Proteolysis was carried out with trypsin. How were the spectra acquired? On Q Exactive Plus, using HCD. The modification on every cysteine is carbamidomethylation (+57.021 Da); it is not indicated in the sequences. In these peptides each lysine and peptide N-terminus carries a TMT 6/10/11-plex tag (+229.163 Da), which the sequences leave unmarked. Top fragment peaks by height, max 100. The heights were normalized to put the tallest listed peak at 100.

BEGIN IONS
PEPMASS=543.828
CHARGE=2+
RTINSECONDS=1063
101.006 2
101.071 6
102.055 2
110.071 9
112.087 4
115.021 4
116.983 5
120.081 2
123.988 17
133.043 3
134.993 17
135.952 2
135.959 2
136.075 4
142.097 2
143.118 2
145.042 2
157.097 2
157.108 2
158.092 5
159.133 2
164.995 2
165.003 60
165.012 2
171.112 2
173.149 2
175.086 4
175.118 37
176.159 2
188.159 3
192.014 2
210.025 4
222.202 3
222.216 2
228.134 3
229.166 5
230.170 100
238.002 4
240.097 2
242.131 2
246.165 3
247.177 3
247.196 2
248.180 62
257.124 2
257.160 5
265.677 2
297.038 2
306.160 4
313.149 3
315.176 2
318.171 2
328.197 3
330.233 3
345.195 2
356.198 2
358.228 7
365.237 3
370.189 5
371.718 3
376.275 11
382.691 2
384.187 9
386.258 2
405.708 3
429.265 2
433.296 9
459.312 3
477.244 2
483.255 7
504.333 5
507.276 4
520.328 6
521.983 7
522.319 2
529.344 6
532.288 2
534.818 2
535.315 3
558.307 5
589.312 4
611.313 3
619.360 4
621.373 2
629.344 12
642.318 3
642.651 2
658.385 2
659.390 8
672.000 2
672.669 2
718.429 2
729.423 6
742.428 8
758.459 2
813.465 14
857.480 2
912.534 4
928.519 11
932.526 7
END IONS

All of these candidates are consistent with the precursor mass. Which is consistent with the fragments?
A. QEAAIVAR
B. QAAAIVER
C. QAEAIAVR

C = QAEAIAVR. How many b and y ions match? 8 for A, 6 for B and 11 for C.

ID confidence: 99%
Marked peaks:
y1 175.118
y5 529.344
y6 658.385
y7 729.423
b1 358.228
b2 429.265
b3 558.307
b4 629.344
b5 742.428
b6 813.465
b7 912.534
y1-18 157.108
y1-17 158.092
y2-17 257.160
y3-17 328.197
a1 330.233
prec-18^2 534.818
prec-17^2 535.315
Q immonium 101.071
E immonium 102.055
R-17 immonium 112.087
tag ion 230.170